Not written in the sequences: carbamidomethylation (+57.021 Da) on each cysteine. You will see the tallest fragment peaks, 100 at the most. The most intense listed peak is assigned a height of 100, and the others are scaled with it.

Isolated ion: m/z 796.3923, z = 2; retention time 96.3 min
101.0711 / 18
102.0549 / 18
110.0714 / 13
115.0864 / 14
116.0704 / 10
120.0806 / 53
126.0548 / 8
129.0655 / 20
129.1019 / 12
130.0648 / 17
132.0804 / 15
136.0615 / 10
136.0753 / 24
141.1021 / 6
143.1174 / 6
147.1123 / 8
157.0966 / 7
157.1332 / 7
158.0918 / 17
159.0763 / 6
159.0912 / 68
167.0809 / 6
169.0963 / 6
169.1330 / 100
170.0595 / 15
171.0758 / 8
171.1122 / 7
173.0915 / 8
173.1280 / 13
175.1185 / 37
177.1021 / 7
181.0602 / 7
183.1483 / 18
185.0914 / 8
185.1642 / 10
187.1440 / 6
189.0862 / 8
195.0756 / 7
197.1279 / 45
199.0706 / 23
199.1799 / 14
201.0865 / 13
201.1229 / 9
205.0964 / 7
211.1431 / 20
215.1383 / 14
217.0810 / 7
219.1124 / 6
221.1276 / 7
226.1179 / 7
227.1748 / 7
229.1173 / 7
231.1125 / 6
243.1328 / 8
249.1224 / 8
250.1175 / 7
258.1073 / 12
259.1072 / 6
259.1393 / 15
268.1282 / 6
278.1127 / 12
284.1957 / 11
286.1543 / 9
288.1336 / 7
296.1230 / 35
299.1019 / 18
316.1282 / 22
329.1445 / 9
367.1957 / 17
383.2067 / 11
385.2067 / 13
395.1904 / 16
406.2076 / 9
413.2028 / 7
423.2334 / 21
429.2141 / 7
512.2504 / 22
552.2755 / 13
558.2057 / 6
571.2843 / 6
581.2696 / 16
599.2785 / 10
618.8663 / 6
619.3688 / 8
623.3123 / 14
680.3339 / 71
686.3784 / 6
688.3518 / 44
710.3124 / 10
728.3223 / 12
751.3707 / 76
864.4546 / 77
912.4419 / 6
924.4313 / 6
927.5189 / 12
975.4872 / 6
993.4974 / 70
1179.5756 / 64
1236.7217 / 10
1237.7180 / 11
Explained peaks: y1+ = 175.1185, y3+ = 423.2334, y4+ = 552.2755, y5+ = 623.3123, y6+ = 680.3339, y7+ = 751.3707, y8+ = 864.4546, y9+ = 993.4974, y10+ = 1179.5756, y12++ = 688.3518, b2+ = 217.0810, b4+ = 413.2028, b5+ = 599.2785, b6+ = 728.3223, b8+ = 912.4419, y1-NH3+ = 158.0918, y2-NH3+ = 259.1393, y3-NH3+ = 406.2076, y9-H2O+ = 975.4872, b2-H2O+ = 199.0706, b3-H2O+ = 296.1230, b4-H2O+ = 395.1904, b5-H2O+ = 581.2696, b6-H2O+ = 710.3124, a1+ = 102.0549, a2+ = 189.0862, a4+ = 385.2067, a5+ = 571.2843, int AG-CO = 101.0711, int AG = 129.0655, int SP-CO = 157.0966, int SP-H2O = 167.0809, int PV-CO = 169.1330, int AE-CO = 173.0915, int SP = 185.0914, int PV = 197.1279, int AE = 201.0865, int EI-CO = 215.1383, int FT-CO = 221.1276, int FT-H2O = 231.1125, int EI = 243.1328, int FT = 249.1224, int GAE = 258.1073, int VW = 286.1543, int WE-CO = 288.1336, int WE = 316.1282, int AGAE = 329.1445, int PVW = 383.2067, int WEI = 429.2141, int PVWE = 512.2504, immonium F = 120.0806, immonium W = 159.0912
Leading candidate: ESPVWEIAGAEFTR
Estimated confidence: 0.99
Modifications: none; Calculated mass: 1590.7678 Da; Error: +1.4 ppm; Source protein: DNA ligase 3 (Bm4868, A0A0H5S2N5); Residues: 712-725; Order not fixed by the main ion series: E1-S2, P3-V4, F12-T13

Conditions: Derived from Brugia malayi. Recorded for this sample: material: microfilariae; time: microfilariae; treatment: PNGase F deglycosylation in 18O water; extract: total tryptic peptides (no enrichment). Protein cleavage by trypsin. Peptides were fragmented with HCD and the spectra were recorded on Q Exactive.